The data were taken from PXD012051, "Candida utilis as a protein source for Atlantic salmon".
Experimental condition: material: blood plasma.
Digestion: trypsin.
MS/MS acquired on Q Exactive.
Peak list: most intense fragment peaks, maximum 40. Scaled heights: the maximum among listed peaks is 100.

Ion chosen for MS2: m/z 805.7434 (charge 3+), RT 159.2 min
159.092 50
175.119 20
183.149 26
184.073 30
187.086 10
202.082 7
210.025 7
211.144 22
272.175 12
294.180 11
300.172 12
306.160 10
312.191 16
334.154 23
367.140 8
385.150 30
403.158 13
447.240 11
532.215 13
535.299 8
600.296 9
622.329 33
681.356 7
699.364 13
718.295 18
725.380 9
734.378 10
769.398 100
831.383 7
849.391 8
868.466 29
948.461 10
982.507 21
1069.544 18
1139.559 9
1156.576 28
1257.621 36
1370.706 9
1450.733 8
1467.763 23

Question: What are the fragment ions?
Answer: 175.119 (y1), 535.299 (y4), 622.329 (y5), 769.398 (y6), 868.466 (y7), 982.507 (y8), 1069.544 (y9), 1156.576 (y10), 1257.621 (y11), 1370.706 (y12), 1467.763 (y13), 734.378 (y13²⁺), 403.158 (b3), 849.391 (b6), 948.461 (b7), 1450.733 (y13-NH3), 725.380 (y13-H2O²⁺), 385.150 (b3-H2O), 532.215 (b4-H2O), 718.295 (b5-H2O), 831.383 (b6-H2O), 183.149 (int PL-CO), 184.073 (int SN-H2O), 202.082 (int SN), 211.144 (int PL), 272.175 (int WI-CO), 294.180 (int PLT-H2O), 300.172 (int WI), 306.160 (int WF-CO), 312.191 (int PLT), 334.154 (int WF), 447.240 (int FWI), 600.296 (int PLTSSN), 159.092 (imm. W)

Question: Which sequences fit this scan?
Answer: ESWFWIVPLTSSNVFSNFVR (very strong)

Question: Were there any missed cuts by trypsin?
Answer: Missed sites: 0.

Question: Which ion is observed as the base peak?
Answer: The annotation at m/z 769.398 is y6, which stands for the last 6 residues (FSNFVR), charge 1+.

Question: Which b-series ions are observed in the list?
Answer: b3, b6 and b7.